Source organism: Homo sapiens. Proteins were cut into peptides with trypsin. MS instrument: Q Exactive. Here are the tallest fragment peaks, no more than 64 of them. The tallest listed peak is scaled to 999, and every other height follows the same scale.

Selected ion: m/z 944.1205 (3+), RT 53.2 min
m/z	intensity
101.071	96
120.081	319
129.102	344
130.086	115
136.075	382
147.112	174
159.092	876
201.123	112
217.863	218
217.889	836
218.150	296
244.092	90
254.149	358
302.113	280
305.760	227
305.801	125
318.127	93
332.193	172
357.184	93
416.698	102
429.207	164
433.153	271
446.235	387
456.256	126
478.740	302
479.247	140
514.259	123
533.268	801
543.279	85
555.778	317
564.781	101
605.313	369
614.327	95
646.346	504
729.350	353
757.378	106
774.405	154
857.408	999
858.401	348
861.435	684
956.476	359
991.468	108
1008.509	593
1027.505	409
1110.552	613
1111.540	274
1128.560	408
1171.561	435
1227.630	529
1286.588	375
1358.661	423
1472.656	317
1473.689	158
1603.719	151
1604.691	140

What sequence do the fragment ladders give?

The precursor ion at m/z 944.1205 carries charge 3+, so its neutral mass is 2829.340 Da.

In the y series, reading runs from the C-terminus and begins at water plus a proton (19.018):
y1 147.112: +128.094 = K
y2 218.150: +71.038 = A
y3 332.193: +114.043 = N
y4 446.235: +114.042 = N
y5 533.268: +87.033 = S
y6 646.346: +113.078 = L/I
y7 774.405: +128.059 = Q
y8 861.435: +87.030 = S
y9 1008.509: +147.074 = F
y10 1171.561: +163.052 = Y
y11 1286.588: +115.027 = D
y12 1472.656: +186.068 = W
Gap between the last y ion and the whole peptide (MH+): 1357.69 = a stretch that the mass alone does not identify

Here is the b series, read from the N-terminus and starting from a proton (1.007):
b(n) 357.184: +356.177 = a stretch that the mass alone does not identify
b(n) 456.256: +99.072 = V
b(n) 543.279: +87.023 = S
b(n) 614.327: +71.048 = A
b(n) 729.350: +115.023 = D
b(n) 857.408: +128.058 = Q
b(n) 956.476: +99.068 = V
b(n) 1027.505: +71.029 = A
b(n) 1128.560: +101.055 = T
b(n) 1227.630: +99.070 = V
b(n) 1358.661: +131.031 = M

Result: (356.177 Da)VSADQVATVMWDYFSQLSNNAK, incomplete where a mass is shown. Read L as L or I.

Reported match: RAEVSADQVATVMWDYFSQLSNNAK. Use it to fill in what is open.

- RAE: calculated 356.181, observed 356.177
Peptide mass: 2829.339 Da (calculated).

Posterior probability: 99%
Peak annotations: Imm-Q (101.071) | Imm-F (120.081) | y1-H2O (129.102) | y1-NH3 (130.086) | Imm-Y (136.075) | y1 (147.112) | Imm-W (159.092) | y2-NH3 (201.123) | y2 (218.150) | internal DQ (244.092) | internal WD (302.113) | internal MW (318.127) | y3 (332.193) | b3 (357.184) | b8^2+ (429.207) | internal MWD (433.153) | y4 (446.235) | b4 (456.256) | b9^2+ (478.740) | b10^2+ (514.259) | y5 (533.268) | b5 (543.279) | b11-H2O^2+ (555.778) | b11^2+ (564.781) | b12-H2O^2+ (605.313) | b6 (614.327) | y6 (646.346) | b7 (729.350) | y7-NH3 (757.378) | y7 (774.405) | b8 (857.408) | y8 (861.435) | b9 (956.476) | y9-NH3 (991.468) | y9 (1008.509) | b10 (1027.505) | b11-H2O (1110.552) | b11-NH3 (1111.540) | b11 (1128.560) | y10 (1171.561) | b12 (1227.630) | y11 (1286.588) | b13 (1358.661) | y12 (1472.656) | y13 (1603.719)